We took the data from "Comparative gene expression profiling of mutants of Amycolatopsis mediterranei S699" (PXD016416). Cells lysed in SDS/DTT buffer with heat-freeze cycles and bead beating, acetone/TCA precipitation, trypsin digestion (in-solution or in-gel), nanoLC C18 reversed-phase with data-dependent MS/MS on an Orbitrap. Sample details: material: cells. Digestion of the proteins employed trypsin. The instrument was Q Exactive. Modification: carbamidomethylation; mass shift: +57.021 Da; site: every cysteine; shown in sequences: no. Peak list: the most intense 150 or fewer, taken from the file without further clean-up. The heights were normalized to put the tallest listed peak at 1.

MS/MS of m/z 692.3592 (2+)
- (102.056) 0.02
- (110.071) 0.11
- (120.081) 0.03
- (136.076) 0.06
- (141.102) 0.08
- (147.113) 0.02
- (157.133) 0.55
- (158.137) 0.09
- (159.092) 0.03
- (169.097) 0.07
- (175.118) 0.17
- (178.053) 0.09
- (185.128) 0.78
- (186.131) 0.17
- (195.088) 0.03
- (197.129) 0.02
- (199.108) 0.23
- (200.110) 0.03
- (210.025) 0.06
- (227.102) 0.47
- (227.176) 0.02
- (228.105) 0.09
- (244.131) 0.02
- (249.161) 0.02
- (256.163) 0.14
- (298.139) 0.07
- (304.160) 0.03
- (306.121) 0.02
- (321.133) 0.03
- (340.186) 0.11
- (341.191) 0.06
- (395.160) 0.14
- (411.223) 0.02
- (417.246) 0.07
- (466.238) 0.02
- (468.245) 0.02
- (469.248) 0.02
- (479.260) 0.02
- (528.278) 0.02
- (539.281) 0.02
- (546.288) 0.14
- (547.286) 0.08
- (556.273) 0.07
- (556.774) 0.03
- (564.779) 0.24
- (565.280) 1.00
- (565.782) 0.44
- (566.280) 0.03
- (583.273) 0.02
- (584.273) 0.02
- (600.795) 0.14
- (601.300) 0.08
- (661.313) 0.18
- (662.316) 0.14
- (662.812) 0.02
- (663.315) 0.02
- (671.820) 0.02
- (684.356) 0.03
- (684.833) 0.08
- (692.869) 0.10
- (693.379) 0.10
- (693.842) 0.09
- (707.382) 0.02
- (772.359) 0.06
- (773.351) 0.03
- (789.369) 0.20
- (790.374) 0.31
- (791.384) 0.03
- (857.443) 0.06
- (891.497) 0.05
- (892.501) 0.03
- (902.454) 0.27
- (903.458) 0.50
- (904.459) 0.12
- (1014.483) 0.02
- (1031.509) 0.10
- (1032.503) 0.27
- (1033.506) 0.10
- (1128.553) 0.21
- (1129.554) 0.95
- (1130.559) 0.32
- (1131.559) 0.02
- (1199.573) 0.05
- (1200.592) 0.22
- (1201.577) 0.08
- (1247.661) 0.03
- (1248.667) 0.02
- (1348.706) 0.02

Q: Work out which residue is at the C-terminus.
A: Arginine (R)

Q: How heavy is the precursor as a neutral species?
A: It is 1382.704 Da, since (m/z − 1.00728) × 2 gives that value.

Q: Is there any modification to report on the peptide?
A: None.

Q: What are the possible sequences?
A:
1. ALAPELQDELER, 0.99

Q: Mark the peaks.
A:
  102.056 Imm-E
  157.133 a2
  158.137 a2 M+1
  175.118 y1
  185.128 b2
  186.131 b2 M+1
  256.163 b3
  298.139 int. APE
  304.160 y2
  340.186 int. PEL
  411.223 int. LAPE
  417.246 y3
  468.245 int. PELQ
  528.278 y4-H2O
  546.288 y4
  556.273 y9-NH3(2+)
  556.774 y9-NH3(2+) M+1
  564.779 y9(2+)
  583.273 int. PELQD
  661.313 y5
  662.316 y5 M+1
  663.315 y5 M+2
  789.369 y6
  902.454 y7
  1014.483 y8-NH3
  1031.509 y8
  1128.553 y9
  1199.573 y10

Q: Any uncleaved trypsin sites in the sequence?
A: The peptide contains none.

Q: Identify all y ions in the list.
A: y1, y2, y3, y4, y5, y6, y7, y8, y9 and y10.